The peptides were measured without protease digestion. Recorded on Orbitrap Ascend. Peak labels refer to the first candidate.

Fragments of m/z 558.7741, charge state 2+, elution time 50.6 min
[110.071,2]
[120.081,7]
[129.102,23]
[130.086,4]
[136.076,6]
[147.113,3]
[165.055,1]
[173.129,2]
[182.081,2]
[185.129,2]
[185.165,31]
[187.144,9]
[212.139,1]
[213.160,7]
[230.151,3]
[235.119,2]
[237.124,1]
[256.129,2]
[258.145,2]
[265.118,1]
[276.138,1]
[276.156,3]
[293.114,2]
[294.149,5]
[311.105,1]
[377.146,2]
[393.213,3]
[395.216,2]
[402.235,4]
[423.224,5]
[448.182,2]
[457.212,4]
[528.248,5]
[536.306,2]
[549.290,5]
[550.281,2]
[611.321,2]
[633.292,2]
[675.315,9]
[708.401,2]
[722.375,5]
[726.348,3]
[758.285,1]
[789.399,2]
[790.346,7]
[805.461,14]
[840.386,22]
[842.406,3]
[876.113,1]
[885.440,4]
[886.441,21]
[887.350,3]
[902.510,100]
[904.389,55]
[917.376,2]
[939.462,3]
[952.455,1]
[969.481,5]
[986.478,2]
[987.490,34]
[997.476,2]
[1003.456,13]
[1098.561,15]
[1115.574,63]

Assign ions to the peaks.
- 147.113: y1
- 294.149: y2
- 457.212: y3
- 528.248: y4
- 675.315: y5
- 790.346: y6
- 904.389: y7
- 1003.456: y8
- 213.160: b2
- 129.102: y1-H2O
- 130.086: y1-NH3
- 276.138: y2-H2O
- 611.321: y5-CH4SO
- 726.348: y6-CH4SO
- 840.386: y7-CH4SO
- 939.462: y8-CH4SO
- 185.165: a2
- 377.146: int(NDF)
- 448.182: int(NDFA)
- 120.081: immonium F
- 136.076: immonium Y

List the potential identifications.
1. IVNDFAYM(+15.99)K (very high, 99%)
Likely interfering peptide: KTYGEIFEK (2+, m/z 557.79): b2 230.151, y2 276.156, b3 393.213, y3 423.224, y4 536.306, y6 722.375, y7 885.440, y8 986.478